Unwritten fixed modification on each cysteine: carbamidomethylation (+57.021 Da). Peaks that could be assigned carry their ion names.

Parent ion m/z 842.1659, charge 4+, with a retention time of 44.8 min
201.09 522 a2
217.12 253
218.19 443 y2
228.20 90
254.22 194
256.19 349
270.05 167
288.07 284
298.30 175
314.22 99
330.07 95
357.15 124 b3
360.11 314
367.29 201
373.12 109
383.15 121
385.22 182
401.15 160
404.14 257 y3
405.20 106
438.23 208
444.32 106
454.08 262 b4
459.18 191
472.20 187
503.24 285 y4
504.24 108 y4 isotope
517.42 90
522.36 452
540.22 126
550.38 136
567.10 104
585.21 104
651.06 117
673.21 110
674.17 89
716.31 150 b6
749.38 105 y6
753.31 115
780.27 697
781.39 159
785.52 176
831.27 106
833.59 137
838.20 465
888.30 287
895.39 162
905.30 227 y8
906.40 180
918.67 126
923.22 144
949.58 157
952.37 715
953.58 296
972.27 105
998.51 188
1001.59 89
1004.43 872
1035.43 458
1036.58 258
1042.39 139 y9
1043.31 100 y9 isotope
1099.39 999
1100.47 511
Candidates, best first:
- EVKPFDVVDYRPSNSPLENHHGVMDVWAK (very likely, 90%)
Modifications: none | Elemental formula: C151H225N41O45S | Monoisotopic mass: 3364.6299 Da | Mass error: +1.4 ppm | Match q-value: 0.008 | Protein match: Toxin YokI (yokI, O31998) | Organism: Bacillus subtilis

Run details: Sample from Bacillus subtilis subsp. subtilis NCIB 3610 = ATCC 6051 = DSM 10. Conditions of this sample: strain: NCIB 3610; material: pellicle biofilm cells; time: 32 h. Protease for the digest: trypsin. Fragmentation method: HCD. Expect fragment mass errors of up to 0.5 m/z.